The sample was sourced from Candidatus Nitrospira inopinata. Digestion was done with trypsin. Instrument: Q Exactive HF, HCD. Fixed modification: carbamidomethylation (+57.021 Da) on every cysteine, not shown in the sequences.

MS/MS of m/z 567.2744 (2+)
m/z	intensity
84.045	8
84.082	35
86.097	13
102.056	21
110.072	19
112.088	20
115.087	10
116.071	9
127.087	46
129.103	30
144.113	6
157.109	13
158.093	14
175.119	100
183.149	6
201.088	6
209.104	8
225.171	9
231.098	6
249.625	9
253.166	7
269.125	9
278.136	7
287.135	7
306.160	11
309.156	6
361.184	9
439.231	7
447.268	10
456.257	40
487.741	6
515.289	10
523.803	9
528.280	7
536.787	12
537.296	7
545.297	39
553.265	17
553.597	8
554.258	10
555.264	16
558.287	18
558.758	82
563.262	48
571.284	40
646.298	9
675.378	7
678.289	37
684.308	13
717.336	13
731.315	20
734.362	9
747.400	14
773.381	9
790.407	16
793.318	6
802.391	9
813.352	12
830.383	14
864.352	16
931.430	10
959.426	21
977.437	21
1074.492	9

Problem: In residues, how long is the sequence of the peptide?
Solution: Number of residues: 9.

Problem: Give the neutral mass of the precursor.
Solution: The m/z less the proton mass (1.00728), all multiplied by 2, is 1132.534 Da.

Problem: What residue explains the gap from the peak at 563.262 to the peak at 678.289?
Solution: The gap equals 115.027 and corresponds to aspartate (D), which has a residue mass of 115.027.

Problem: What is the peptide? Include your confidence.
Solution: RLADDCVER (prob. 99%)

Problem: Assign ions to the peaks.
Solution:
m/z 84.045: imm(E-H2O)
m/z 86.097: imm(L/I)
m/z 102.056: imm(E)
m/z 112.088: imm(R-NH3)
m/z 157.109: y1-H2O
m/z 158.093: y1-NH3
m/z 175.119: y1
m/z 253.166: b2-NH3
m/z 287.135: y2-NH3
m/z 439.231: b4-NH3
m/z 456.257: b4
m/z 554.258: b5-NH3
m/z 558.758: precursor-NH3++
m/z 563.262: y4
m/z 571.284: b5
m/z 678.289: y5
m/z 731.315: b6
m/z 793.318: y6
m/z 802.391: a7
m/z 813.352: b7-NH3
m/z 830.383: b7
m/z 864.352: y7
m/z 931.430: a8
m/z 959.426: b8
m/z 977.437: y8

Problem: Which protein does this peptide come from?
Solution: Farnesyl diphosphate synthase (Modular protein) (NITINOP_0337, A0A0S4KPT7), residues 348 to 356.

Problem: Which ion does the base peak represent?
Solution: m/z 175.119 represents y1, namely the last residue (R), charge 1+.